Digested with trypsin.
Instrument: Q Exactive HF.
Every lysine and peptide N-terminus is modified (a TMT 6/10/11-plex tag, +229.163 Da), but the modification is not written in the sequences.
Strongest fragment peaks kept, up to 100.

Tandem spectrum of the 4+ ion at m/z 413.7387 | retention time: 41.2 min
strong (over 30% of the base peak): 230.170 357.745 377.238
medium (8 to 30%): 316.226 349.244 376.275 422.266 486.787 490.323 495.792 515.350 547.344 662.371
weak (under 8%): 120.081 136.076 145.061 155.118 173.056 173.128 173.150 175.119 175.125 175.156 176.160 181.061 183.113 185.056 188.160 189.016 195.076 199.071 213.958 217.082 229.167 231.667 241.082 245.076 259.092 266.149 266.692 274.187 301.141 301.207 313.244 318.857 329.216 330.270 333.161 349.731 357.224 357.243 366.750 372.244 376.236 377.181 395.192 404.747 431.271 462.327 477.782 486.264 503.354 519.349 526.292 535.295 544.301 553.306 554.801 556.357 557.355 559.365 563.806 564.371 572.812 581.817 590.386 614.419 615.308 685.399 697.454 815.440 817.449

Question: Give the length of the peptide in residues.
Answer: It has 10 residues.

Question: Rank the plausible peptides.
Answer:
- FLGDEETVRK 99%

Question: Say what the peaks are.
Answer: y1 at 376.275, y2++ at 266.692, y3++ at 316.226, y4++ at 366.750, y5++ at 431.271, y6++ at 495.792, y7++ at 553.306, y8++ at 581.817, b1 at 377.238, b2 at 490.323, b3 at 547.344, b4 at 662.371, y2-NH3 at 515.350, y3-NH3 at 614.419, y4-H2O++ at 357.745, y5-H2O++ at 422.266, y6-H2O++ at 486.787, y7-H2O++ at 544.301, y8-H2O++ at 572.812, a1 at 349.244, a2 at 462.327, a3 at 519.349, internal GD-CO at 145.061, internal GD at 173.056, internal DE-CO at 217.082, internal EE-H2O at 241.082, internal DE at 245.076, internal EE at 259.092, internal TVR at 357.224, internal ETVR at 486.264, imm(F) at 120.081, intact tag at 230.170

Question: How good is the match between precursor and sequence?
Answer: Theory gives m/z 413.7409; the error is then -5.4 ppm.

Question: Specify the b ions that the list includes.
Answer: b1, b2, b3 and b4.

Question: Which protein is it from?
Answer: Phosphoglycerate mutase (PGAM1, F7DQS6), residues 220 to 229 (not unique: other genes encoding it, 2).

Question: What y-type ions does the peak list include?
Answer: y1, y2, y3, y4, y5, y6, y7 and y8.